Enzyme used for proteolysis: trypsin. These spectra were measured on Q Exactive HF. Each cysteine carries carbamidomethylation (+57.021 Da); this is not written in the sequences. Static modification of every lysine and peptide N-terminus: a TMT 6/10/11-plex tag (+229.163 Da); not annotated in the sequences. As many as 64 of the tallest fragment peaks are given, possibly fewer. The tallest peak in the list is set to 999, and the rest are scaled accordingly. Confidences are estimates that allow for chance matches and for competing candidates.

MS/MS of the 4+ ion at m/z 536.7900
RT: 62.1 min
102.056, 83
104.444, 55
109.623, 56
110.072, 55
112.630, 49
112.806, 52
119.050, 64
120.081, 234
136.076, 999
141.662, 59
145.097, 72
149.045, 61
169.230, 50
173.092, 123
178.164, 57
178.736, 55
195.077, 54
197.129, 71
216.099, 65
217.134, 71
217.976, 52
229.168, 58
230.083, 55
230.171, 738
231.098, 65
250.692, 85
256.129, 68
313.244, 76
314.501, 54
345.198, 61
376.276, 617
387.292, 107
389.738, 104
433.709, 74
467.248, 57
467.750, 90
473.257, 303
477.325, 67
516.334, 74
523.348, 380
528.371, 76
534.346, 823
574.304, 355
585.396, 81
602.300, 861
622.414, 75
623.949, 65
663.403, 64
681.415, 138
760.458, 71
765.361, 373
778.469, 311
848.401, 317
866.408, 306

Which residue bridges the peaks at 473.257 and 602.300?
Delta = 129.043; match: glutamate (E) (residue mass 129.043).

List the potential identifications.
- DAGEYTITATNPFGTK | confident, 99%

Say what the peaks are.
y1	376.276
y2	477.325
y3	534.346
y4	681.415
y5	778.469
y5++	389.738
b1	345.198
b3	473.257
b4	602.300
b5	765.361
b6	866.408
y3-H2O	516.334
y4-H2O	663.403
y5-H2O	760.458
b6-H2O	848.401
a4	574.304
TA-CO internal	145.097
TA internal	173.092
TN internal	216.099
imm(E)	102.056
imm(F)	120.081
imm(Y)	136.076
whole tag	230.171

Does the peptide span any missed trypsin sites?
No, none.

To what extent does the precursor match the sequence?
The theoretical m/z is 536.7874, which gives an error of +4.9 ppm.

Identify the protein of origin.
Titin (Ttn, A2ASS6), residues 22235 to 22250.

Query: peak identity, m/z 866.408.
The peak at m/z 866.408 is assigned to b6, which represents the first 6 residues (DAGEYT), charge 1+.